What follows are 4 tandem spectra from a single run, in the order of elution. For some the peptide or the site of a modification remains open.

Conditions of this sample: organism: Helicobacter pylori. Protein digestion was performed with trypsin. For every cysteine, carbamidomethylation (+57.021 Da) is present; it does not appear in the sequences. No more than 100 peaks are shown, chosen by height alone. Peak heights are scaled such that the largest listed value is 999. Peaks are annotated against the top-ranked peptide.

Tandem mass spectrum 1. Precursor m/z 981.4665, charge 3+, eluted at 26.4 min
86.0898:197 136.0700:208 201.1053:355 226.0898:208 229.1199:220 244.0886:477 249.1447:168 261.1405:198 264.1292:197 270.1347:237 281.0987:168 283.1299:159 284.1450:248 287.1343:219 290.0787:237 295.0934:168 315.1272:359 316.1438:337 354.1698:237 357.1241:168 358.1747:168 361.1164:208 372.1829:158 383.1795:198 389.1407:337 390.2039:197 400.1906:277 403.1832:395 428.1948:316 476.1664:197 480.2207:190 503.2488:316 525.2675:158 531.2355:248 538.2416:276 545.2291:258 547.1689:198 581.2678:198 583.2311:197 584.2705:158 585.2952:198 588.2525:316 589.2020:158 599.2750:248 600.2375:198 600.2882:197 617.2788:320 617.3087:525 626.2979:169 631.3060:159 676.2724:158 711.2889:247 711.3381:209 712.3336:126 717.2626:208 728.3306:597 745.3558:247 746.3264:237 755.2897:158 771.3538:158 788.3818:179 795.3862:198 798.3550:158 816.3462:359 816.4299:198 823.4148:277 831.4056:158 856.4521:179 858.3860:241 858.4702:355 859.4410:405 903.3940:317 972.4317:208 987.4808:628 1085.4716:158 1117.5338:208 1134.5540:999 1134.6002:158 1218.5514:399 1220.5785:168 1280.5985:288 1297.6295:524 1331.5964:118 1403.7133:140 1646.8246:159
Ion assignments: 503.2488: y4 | 617.3087: y5 | 745.3558: y6 | 987.4808: y8 | 1134.5540: y9 | 1297.6295: y10 | 244.0886: b3 | 315.1272: b4 | 588.2525: b6 | 816.3462: b8 | 903.3940: b9 | 1218.5514: b12 | 1331.5964: b13 | 372.1829: y3-NH3 | 728.3306: y6-NH3 | 1117.5338: y9-NH3 | 1280.5985: y10-NH3 | 798.3550: b8-H2O | 1085.4716: b11-H2O | 287.1343: a4 | 390.2039: int FEL | 403.1832: int EVSS
Peptide: AGDAICEVSSIDLSNLYFELQNNQNK
Confidence in the match: 0.99
Alternatives: n/a
Molecular formula: C125H196N34O46S; Backbone bonds with an ion: 13 of 25

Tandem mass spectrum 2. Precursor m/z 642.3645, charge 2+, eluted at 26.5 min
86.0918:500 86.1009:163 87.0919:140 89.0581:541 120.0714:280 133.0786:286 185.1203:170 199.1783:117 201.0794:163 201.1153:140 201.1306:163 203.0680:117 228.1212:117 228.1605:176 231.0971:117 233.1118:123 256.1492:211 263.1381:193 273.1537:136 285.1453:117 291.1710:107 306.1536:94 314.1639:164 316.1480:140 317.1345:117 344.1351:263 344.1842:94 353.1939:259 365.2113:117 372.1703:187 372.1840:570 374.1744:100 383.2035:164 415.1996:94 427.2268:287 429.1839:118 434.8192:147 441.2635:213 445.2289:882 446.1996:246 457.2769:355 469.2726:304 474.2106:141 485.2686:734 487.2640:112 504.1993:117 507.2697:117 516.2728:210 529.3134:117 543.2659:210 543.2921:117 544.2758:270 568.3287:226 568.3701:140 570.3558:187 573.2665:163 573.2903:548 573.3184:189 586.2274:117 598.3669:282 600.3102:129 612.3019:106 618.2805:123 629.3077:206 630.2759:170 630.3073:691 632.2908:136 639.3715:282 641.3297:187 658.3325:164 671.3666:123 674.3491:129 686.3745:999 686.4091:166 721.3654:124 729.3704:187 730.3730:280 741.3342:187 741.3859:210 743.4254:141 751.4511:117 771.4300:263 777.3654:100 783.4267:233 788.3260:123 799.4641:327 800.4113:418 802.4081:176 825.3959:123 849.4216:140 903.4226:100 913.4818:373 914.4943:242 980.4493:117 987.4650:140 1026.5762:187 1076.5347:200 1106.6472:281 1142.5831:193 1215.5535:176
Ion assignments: 291.1710: y3 | 445.2289: y5 | 516.2728: y6 | 573.2903: y7 | 686.3745: y8 | 799.4641: y9 | 372.1840: b3 | 485.2686: b4 | 598.3669: b5 | 273.1537: y3-H2O | 427.2268: y5-H2O | 751.4511: b7-NH3 | 457.2769: a4 | 570.3558: a5
Peptide: (pyro)-QLFLIIGAPGSGK
Confidence in the match: 0.90
Alternatives: n/a
Molecular formula: C61H98N14O16; Backbone bonds with an ion: 7 of 12

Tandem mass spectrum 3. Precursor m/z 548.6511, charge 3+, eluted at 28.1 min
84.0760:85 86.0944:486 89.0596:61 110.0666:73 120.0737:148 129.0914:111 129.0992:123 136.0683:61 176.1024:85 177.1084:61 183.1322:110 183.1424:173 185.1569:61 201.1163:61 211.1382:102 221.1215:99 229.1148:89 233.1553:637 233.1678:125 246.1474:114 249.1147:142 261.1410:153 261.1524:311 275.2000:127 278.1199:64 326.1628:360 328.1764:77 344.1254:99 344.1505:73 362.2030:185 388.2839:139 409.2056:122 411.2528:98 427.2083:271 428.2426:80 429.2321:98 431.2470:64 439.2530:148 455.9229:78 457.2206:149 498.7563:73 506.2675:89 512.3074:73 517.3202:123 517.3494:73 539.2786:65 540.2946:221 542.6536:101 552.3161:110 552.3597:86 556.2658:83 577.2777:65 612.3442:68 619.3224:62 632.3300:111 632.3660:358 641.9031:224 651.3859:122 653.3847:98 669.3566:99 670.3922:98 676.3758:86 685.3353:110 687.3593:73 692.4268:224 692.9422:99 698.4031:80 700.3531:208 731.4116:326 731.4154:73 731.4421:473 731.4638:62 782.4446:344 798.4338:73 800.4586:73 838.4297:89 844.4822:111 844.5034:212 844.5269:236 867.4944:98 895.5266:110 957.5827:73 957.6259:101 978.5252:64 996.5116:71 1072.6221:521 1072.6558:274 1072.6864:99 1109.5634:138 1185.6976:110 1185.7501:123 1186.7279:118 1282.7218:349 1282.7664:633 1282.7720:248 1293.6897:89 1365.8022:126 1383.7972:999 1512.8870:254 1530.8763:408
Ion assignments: 388.2839: y3 | 632.3660: y5 | 731.4421: y6 | 844.5034: y7 | 957.5827: y8 | 1072.6221: y9 | 1185.6976: y10 | 1282.7664: y11 | 1383.7972: y12 | 1530.8763: y13 | 362.2030: b3 | 687.3593: b6 | 800.4586: b7 | 1365.8022: y12-H2O | 1512.8870: y13-H2O | 669.3566: b6-H2O | 782.4446: b7-H2O | 895.5266: b8-H2O | 233.1678: a2 | 542.6536: prec-H2O+++ | 439.2530: int PIDI | 86.0944: imm L/I
Peptide: IFTPIDIIVDEIKK
Confidence in the match: 0.99
Alternatives: n/a
Molecular formula: C78H130N16O22; Backbone bonds with an ion: 10 of 13

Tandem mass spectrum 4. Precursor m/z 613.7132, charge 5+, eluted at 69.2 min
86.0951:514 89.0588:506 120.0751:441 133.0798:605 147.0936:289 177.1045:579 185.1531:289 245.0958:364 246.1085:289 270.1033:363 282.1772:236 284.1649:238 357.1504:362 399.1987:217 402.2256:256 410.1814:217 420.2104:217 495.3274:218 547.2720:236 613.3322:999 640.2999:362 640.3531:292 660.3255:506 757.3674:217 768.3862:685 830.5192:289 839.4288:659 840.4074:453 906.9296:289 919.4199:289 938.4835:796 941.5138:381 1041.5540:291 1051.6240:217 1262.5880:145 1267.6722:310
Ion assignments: 399.1987: y3 | 640.3531: y5 | 768.3862: y7 | 839.4288: y8 | 938.4835: y9 | 1267.6722: y12 | 1041.5540: b10 | 840.4074: y18-H2O++ | 246.1085: int SAS | 86.0951: imm L/I
Peptide: APYTDLPIAVLVNGGSASASEIVAGALQDHK
Confidence in the match: 0.60
Alternatives: another sequence or form, 0.40